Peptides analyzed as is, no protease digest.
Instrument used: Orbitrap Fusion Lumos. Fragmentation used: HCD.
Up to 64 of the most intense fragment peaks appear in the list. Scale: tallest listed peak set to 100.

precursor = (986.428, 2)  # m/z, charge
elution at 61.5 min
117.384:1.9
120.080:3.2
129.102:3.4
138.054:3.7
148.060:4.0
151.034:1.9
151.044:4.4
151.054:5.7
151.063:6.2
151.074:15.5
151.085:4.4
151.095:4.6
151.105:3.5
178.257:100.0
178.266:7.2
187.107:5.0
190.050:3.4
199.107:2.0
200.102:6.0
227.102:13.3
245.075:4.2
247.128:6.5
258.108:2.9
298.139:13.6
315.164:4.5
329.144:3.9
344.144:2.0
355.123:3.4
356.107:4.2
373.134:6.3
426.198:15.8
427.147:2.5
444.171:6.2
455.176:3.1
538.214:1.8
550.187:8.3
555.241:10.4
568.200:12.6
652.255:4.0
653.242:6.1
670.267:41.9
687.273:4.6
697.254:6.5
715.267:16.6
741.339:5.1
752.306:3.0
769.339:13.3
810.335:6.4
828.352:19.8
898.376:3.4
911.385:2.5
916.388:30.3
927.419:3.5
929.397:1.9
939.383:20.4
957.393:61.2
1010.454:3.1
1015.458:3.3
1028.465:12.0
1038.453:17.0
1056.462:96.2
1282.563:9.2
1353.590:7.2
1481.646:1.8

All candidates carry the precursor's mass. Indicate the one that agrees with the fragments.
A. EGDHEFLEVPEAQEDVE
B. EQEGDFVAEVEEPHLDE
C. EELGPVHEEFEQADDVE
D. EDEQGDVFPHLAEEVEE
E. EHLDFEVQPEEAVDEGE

(A)
Matched b and y fragment ions: 12 for A, 3 for B, 2 for C, 2 for D and 2 for E.

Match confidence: very high
Fragment annotation:
120.08 → immonium F
148.06 → y1
199.11 → int. PE-CO
200.10 → int. AQ
227.10 → int. PE
245.08 → int. ED
247.13 → y2
258.11 → int. QE
298.14 → int. PEA
329.14 → int. EAQ
344.14 → y3-H2O
355.12 → int. QED-H2O
373.13 → int. QED
426.20 → int. PEAQ
444.17 → int. AQED
550.19 → b5-H2O
555.24 → int. PEAQE
568.20 → b5
670.27 → int. PEAQED
687.27 → a6
697.25 → b6-H2O
715.27 → b6
810.34 → b7-H2O
828.35 → b7
898.38 → y8-H2O
916.39 → y8
929.40 → a8
939.38 → b8-H2O
957.39 → b8
1015.46 → y9
1028.47 → a9
1038.45 → b9-H2O
1056.46 → b9
1282.56 → b11
1353.59 → b12
1481.65 → b13